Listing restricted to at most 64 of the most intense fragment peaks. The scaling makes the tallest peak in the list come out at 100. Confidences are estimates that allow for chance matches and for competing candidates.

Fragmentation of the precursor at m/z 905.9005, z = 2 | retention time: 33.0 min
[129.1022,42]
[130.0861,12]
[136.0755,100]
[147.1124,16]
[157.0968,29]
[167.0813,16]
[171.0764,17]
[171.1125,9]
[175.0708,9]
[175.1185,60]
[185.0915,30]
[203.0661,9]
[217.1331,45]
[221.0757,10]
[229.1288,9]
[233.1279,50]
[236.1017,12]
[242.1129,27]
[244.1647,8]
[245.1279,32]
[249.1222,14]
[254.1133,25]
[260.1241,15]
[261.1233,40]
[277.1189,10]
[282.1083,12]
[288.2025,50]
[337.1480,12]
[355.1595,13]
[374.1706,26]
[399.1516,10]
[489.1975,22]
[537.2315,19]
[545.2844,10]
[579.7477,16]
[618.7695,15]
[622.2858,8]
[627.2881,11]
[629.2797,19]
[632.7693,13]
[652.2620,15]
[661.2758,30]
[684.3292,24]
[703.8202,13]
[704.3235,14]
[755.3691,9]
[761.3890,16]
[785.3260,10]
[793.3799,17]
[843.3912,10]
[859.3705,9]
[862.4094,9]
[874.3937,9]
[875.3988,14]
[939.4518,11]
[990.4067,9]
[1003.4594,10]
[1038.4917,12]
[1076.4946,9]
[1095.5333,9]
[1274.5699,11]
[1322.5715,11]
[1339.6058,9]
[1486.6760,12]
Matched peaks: 136.0755 [imm Y]; 233.1279 [a2+]; 261.1233 [b2+]; 661.2758 [b12++]; 374.1706 [internal PFE]; 684.3292 [y7+]; 489.1975 [internal PFED]; 537.2315 [b4+]; 652.2620 [b5+]; 632.7693 [b11++]; 1486.6760 [y15-CH4SO+]; 939.4518 [y10-CH4SO+]; 1274.5699 [y13+]; 221.0757 [y2+]; 1003.4594 [y10+]; 755.3691 [y8+]; 1339.6058 [y14-CH4SO+]; 203.0661 [y2-H2O+]
Proposed peptide: YPFEDGVTM[Oxidation]AHGIVGSD [0.99]
Mass error: -0.8 ppm; Cleavages seen: 9 of 16; Species: Saccharomyces cerevisiae; Neutral mass: 1809.786 Da; Peptide ends: one end was not made by the enzyme; Stretches of unproven order: Y1-P2, F3-E4, G6-V7, T8-M9, I13-G15, S16-D17

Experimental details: The sample analysed here came from Saccharomyces cerevisiae. Proteolysis: trypsin. The peptides were measured on Q Exactive HF.